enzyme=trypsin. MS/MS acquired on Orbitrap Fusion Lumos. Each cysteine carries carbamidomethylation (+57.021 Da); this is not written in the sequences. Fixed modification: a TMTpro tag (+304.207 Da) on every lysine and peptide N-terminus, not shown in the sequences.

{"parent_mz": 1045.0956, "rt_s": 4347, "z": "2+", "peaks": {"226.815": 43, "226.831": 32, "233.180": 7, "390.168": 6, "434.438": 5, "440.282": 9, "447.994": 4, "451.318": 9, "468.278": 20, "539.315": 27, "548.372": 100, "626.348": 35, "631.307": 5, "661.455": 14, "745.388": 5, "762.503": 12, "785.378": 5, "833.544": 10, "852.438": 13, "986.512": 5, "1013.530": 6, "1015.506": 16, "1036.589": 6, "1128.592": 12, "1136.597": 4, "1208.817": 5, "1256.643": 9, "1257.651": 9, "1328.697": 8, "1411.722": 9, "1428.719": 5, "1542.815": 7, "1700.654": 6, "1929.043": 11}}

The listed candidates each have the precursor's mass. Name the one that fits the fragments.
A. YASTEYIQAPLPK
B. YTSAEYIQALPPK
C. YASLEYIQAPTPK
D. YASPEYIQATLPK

Choice D, YASPEYIQATLPK.

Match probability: 99%
What each peak is: 451.32 y1 +K | 548.37 y2 +P | 661.46 y3 +L | 762.50 y4 +T | 833.54 y5 +A | 468.28 b1 +Y | 539.32 b2 +A | 626.35 b3 +S | 852.44 b5 +PE | 1015.51 b6 +Y | 1128.59 b7 +I | 1256.64 b8 +Q | 1428.72 b10 +AT | 1411.72 b10-NH3 | 440.28 a1 | 1036.59 parent-NH3++ | 390.17 internal-PEY | 631.31 internal-PEYIQ | 1257.65 b8 13C